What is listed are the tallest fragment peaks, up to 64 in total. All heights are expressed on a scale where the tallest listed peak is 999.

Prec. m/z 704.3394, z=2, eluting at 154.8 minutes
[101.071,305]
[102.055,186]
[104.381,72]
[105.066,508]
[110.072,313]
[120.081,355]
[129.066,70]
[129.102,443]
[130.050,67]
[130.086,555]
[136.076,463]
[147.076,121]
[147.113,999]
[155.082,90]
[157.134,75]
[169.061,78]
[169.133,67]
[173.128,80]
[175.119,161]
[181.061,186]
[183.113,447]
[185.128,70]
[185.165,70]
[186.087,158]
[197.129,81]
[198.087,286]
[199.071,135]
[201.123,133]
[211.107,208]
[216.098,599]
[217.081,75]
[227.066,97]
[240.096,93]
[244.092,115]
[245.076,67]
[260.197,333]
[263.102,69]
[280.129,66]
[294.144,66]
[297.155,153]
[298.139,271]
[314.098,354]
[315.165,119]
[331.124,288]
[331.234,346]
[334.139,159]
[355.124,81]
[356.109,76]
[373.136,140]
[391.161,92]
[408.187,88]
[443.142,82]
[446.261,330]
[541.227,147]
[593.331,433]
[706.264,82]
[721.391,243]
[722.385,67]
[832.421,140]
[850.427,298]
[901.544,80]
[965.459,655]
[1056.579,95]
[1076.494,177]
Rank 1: QVSQDEQFDAIK, fair or QSVQDEQFDAIK, speculative
These differ by one swap of neighbours.
What each peak is (top candidate): 101.071 (a1), 102.055 (immonium E), 120.081 (immonium F), 129.102 (y1-H2O), 130.086 (y1-NH3), 147.113 (y1), 157.134 (internal-AI-CO), 185.128 (internal-AI), 198.087 (internal-SQ-H2O), 211.107 (b2-NH3), 216.098 (internal-SQ), 217.081 (internal-DE-CO), 227.066 (internal-DE-H2O), 244.092 (internal-QD), 245.076 (internal-DE), 260.197 (y2), 263.102 (internal-FD), 297.155 (b3-H2O), 298.139 (b3-NH3), 315.165 (b3), 331.124 (internal-SQD), 331.234 (y3), 334.139 (internal-FDA), 355.124 (internal-QDE-H2O), 373.136 (internal-QDE), 391.161 (internal-QFD), 446.261 (y4), 541.227 (b5-NH3), 593.331 (y5), 721.391 (y6), 832.421 (y7-H2O), 850.427 (y7), 965.459 (y8), 1076.494 (y9-NH3)

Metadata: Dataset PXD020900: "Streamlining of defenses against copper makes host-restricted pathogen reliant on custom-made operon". The sample is from Bordetella bronchiseptica. Recorded for this sample: material: cells; medium: Stainer-Scholte medium. Protein cleavage by trypsin. Recorded on Q Exactive.